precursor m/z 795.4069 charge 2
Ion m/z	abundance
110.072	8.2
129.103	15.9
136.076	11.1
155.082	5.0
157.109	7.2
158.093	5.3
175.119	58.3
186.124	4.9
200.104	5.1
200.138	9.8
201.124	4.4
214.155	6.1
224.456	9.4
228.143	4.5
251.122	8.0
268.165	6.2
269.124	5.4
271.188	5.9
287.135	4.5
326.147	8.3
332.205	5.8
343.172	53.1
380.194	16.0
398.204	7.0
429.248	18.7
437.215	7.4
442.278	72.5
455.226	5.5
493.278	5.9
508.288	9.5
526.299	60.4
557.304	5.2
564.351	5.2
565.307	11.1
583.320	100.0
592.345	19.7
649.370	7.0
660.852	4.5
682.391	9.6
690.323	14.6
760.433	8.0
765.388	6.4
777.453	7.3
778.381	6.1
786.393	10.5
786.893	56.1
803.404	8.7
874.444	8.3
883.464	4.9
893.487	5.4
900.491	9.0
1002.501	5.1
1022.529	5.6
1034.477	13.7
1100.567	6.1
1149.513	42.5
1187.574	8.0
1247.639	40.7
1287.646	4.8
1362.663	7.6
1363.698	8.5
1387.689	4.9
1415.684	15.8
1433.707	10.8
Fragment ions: 175.119 (y1), 900.491 (y8), 1100.567 (y10), 1247.639 (y11), 1362.663 (y12), 1433.707 (y13), 228.143 (b2), 343.172 (b3), 690.323 (b6), 803.404 (b7), 874.444 (b8), 1002.501 (b9), 1187.574 (b11), 1415.684 (b13), 157.109 (y1-H2O), 158.093 (y1-NH3), 287.135 (y2-NH3), 883.464 (y8-NH3), 326.147 (b3-NH3), 1387.689 (a13), 786.393 (parent-H2O^2+), 786.893 (parent-NH3^2+)
Matches:
1) RADFAEIAQANVER | 0.99
Elemental formula: C67H108N22O23
Share of listed intensity explained: 38%
Bond coverage: 10 of 13
Protein: tRNA (adenine(58)-N(1))-methyltransferase TrmI (OGH68_06905, A0ABY6I380)
Neutral mass: 1588.799 Da
Residues whose order the peaks leave open: A5-E6, A10-N11, V12-E13

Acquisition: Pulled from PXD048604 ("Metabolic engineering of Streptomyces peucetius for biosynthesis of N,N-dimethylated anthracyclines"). The sample material stems from Streptomyces peucetius subsp. caesius. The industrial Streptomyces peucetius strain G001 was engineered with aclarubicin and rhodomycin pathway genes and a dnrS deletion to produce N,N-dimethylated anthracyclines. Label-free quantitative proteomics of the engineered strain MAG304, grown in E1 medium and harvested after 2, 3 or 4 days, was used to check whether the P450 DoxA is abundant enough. Enzyme: trypsin. Acquisition: HCD on Q Exactive HF.